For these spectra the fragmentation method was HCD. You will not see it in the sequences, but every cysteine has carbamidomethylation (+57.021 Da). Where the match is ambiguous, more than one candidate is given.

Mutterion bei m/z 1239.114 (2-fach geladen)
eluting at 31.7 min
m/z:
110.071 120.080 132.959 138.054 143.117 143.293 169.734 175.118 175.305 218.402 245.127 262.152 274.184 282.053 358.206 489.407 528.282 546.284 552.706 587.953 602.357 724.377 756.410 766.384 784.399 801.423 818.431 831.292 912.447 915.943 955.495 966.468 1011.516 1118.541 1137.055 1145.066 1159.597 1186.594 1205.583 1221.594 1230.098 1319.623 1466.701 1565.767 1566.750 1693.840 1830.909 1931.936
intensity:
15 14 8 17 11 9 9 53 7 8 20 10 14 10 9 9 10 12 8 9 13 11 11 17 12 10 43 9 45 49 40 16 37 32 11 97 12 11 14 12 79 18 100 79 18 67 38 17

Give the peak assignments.
175.118 is y1; 274.184 is y2; 602.357 is y5; 818.431 is y7; 955.495 is y8; 1118.541 is y9; 1205.583 is y10; 1319.623 is y11; 1466.701 is y12; 1565.767 is y13; 1693.840 is y14; 1830.909 is y15; 915.943 is y15++; 1931.936 is y16; 966.468 is y16++; 1145.066 is y19++; 546.284 is b5; 784.399 is b7; 912.447 is b8; 1011.516 is b9; 801.423 is y7-NH3; 528.282 is b5-H2O; 766.384 is b7-H2O; 1230.098 is precursor-H2O++; 245.127 is internal PF; 724.377 is internal PFLTHQ; 110.071 is immonium H; 120.080 is immonium F

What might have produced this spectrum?
TSPFLTHQVFNSYHSETNIVR (99%)

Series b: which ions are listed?
b5, b7, b8 and b9.

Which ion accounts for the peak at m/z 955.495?
m/z 955.495 is due to y8, that is, the last 8 residues (HSETNIVR), charge 1+.

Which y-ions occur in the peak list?
y1, y2, y5, y7, y8, y9, y10, y11, y12, y13, y14, y15, y16 and y19.